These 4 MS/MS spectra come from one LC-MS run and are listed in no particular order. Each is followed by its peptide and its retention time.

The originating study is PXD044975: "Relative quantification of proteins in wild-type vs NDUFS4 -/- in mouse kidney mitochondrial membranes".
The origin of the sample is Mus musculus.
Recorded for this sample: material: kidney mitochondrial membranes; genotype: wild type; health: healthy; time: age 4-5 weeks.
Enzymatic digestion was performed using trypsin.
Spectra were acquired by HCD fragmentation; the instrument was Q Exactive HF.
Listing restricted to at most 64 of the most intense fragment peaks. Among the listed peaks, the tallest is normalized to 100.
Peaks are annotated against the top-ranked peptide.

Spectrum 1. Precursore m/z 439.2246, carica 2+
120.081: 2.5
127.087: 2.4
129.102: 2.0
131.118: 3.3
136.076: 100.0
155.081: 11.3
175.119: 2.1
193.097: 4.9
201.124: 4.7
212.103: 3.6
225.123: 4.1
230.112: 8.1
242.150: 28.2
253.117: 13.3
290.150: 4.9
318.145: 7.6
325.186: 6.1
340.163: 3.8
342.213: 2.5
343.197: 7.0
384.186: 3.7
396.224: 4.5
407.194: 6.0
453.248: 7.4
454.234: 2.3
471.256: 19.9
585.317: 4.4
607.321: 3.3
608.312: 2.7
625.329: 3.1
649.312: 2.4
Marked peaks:
y2 +YA: 253.117
y4 +PG: 407.194
b2 +IQ: 242.150
b3 +T: 343.197
b4 +Q: 471.256
b6 +PG: 625.329
b2-NH3: 225.123
b3-H2O: 325.186
b4-H2O: 453.248
b6-H2O: 607.321
int(PG-CO): 127.087
int(PG): 155.081
int(QT-H2O): 212.103
int(QT): 230.112
int(PGY): 318.145
int(TQPG): 384.186
imm Y: 136.076
First choice: IQTQPGYA
Certainty: 90%
tR = 21.4 min

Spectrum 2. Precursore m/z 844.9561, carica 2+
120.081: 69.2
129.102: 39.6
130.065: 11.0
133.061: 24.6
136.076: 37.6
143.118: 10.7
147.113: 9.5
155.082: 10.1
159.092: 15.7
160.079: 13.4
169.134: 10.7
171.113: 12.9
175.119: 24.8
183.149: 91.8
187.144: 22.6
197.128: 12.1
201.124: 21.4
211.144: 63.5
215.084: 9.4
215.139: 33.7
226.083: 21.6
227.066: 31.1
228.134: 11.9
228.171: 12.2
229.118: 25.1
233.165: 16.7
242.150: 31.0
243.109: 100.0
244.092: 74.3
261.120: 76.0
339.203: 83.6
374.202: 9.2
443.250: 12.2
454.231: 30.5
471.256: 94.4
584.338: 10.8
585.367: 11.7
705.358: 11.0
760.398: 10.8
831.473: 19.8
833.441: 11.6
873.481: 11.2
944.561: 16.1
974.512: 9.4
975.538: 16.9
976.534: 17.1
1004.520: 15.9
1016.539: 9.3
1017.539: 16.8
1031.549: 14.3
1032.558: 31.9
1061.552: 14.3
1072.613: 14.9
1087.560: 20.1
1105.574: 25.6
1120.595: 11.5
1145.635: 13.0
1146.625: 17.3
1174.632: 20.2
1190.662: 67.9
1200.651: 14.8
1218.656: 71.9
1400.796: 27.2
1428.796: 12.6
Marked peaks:
y1 +N: 133.061
y2 +Q: 261.120
y3 +I: 374.202
y4 +P: 471.256
y5 +L: 584.338
y10: 1200.651
b6: 760.398
b7 +L: 873.481
b8 +M: 1004.520
b9 +T: 1105.574
b10 +L: 1218.656
b12 +PI: 1428.796
y2-H2O: 243.109
y2-NH3: 244.092
y4-NH3: 454.231
b9-H2O: 1087.560
a2: 233.165
a8: 976.534
a10: 1190.662
a12: 1400.796
int(PIQ): 339.203
imm F: 120.081
First choice: LFLDRDLMTLPIQN
Certainty: 99%
tR = 59.8 min

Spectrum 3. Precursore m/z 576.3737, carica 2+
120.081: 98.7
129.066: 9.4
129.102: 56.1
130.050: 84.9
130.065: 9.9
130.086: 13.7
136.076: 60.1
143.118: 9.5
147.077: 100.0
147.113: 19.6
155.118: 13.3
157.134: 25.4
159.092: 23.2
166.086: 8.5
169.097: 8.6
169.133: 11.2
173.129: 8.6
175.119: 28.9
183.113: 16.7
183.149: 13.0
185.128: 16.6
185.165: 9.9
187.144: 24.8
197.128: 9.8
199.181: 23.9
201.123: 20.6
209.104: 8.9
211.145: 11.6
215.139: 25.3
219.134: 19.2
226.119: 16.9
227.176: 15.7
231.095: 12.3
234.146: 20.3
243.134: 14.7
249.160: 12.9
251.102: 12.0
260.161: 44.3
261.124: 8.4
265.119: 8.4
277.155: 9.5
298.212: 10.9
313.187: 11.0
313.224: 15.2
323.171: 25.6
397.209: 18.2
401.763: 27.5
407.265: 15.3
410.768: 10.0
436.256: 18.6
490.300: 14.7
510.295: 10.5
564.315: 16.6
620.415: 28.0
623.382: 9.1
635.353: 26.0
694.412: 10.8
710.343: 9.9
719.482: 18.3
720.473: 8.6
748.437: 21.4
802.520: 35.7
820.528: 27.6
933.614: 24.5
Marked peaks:
y2 +LS: 219.134
b3 +KLA: 313.224
b6 +PPL: 620.415
b7 +V: 719.482
b8 +T: 820.528
b8²⁺: 410.768
b9 +L: 933.614
y2-H2O: 201.123
b5-NH3: 490.300
b8-H2O: 802.520
b8-H2O²⁺: 401.763
First choice: KLAPPLVTLLS
Certainty: 99%
tR = 52.2 min

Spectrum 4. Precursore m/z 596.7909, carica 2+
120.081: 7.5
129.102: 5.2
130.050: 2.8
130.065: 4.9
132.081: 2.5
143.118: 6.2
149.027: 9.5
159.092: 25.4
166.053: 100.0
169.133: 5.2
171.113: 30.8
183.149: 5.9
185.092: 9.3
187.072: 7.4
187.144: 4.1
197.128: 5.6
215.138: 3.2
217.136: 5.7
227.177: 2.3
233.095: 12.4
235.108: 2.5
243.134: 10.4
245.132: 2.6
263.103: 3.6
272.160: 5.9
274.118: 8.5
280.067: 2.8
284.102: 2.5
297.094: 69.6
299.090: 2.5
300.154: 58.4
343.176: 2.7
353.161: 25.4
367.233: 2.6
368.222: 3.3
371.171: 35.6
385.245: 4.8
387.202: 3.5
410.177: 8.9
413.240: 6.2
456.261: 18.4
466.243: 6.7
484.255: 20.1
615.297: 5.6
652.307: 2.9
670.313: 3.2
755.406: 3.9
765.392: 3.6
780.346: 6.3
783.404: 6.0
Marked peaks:
y1 +M(+15.99): 166.053
y2 +M: 297.094
y3 +I: 410.177
y6 +PSW: 780.346
b2 +LG: 171.113
b3 +E: 300.154
b4 +L: 413.240
b7 +PSW: 783.404
y2-CH4SO: 233.095
b7-H2O: 765.392
a2: 143.118
a3: 272.160
a4: 385.245
a7: 755.406
int(PS): 185.092
int(GE): 187.072
int(EL-CO): 215.138
int(IM-CO): 217.136
int(EL): 243.134
int(IM): 245.132
int(SW): 274.118
int(PSW-H2O): 353.161
int(PSW): 371.171
int(SWI): 387.202
int(LPSW): 484.255
int(PSWIM): 615.297
imm W: 159.092
First choice: LGELPSWIMM(+15.99)
Certainty: 98%
tR = 63.1 min